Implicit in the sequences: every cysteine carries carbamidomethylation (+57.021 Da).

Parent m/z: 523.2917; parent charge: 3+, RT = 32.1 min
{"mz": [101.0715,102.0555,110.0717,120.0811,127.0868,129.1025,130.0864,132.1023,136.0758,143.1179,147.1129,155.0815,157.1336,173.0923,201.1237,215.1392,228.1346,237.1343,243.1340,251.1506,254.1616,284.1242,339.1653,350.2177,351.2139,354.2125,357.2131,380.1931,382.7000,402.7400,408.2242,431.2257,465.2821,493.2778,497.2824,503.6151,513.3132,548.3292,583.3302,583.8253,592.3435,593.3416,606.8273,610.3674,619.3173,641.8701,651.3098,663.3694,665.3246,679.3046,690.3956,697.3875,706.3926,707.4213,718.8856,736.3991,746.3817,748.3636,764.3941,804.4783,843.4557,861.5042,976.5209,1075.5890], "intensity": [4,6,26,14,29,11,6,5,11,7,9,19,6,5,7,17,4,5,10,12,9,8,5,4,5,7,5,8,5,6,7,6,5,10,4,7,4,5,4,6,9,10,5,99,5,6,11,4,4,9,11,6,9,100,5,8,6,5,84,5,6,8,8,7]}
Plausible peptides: {"LELHVDGPPPRPQL": "99%"}
Modified residues: none
Monoisotopic mass: 1566.8518 Da
Precursor mass error: +0.9 ppm
Share of listed intensity explained: 74%
Backbone bonds with an ion: 10 of 13
Protein: Alpha-1B-glycoprotein (A1BG, P04217)
Position in protein: 392-405
Organism: Homo sapiens
Residues whose order the peaks leave open: L1-E2, D6-G7, P12-Q13
Annotated peaks:
mz,ion
101.0715,imm(Q)
102.0555,imm(E)
110.0717,imm(H)
127.0868,int(GP-CO)
132.1023,y1
155.0815,int(GP)
215.1392,a2
237.1343,int(HV)
243.1340,b2
251.1506,int(LH)
254.1616,int(PR)
350.2177,int(LHV)
351.2139,int(PPR)
354.2125,y6++
357.2131,y3
380.1931,int(ELH)
382.7000,b7++
402.7400,y7++
431.2257,b8++
465.2821,a4
493.2778,b4
513.3132,y4
592.3435,b5
593.3416,y5-NH3
606.8273,y11++
610.3674,y5
663.3694,y12++
690.3956,y6-NH3
707.4213,y6
718.8856,b13++
736.3991,a7
746.3817,b7-H2O
764.3941,b7
804.4783,y7
976.5209,y9
1075.5890,y10

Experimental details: In terms of species, the sample is from Homo sapiens. Recorded for this sample: material: blood plasma; clinical group: obesity; extract: undepleted plasma digest. Ion dissociation was performed by HCD.